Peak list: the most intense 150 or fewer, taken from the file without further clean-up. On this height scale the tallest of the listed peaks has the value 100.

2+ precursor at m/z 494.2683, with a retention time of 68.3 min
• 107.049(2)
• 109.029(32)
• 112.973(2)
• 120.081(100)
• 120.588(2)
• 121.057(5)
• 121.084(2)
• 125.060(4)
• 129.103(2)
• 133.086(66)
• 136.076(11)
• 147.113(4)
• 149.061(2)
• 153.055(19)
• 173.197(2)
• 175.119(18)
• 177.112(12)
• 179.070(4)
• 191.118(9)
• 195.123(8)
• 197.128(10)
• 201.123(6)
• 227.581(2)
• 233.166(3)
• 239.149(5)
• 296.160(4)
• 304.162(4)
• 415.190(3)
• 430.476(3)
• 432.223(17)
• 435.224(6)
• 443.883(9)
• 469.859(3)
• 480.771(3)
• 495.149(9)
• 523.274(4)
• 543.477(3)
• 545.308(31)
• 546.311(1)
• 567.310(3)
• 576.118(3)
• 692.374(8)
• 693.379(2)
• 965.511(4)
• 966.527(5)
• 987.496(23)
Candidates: {"[Gln->pyro-Glu]-QLAFLQER": "99%"}
Molecular formula: C45H70N12O13
Calculated monoisotopic mass: 986.5185 Da
Precursor mass error: +3.6 ppm
Matched intensity: 42%
Cleavages seen: 5 of 7
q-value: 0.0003
Protein match: Peptidase M16C associated domain-containing protein (HMPREF9195_02076, A0AA87TE74)
Position in protein: 231-238
Stretches of unproven order: Q1-A3
Assigned peaks:
120.081  imm. F
121.084  imm. F isotope
175.119  y1
197.128  a2
296.160  b3
304.162  y2
415.190  y3-NH3
432.223  y3
545.308  y4
546.311  y4 isotope
692.374  y5
693.379  y5 isotope

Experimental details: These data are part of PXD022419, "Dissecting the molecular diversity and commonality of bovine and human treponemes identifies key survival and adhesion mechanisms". Digestion protease: trypsin. Which instrument? Q Exactive.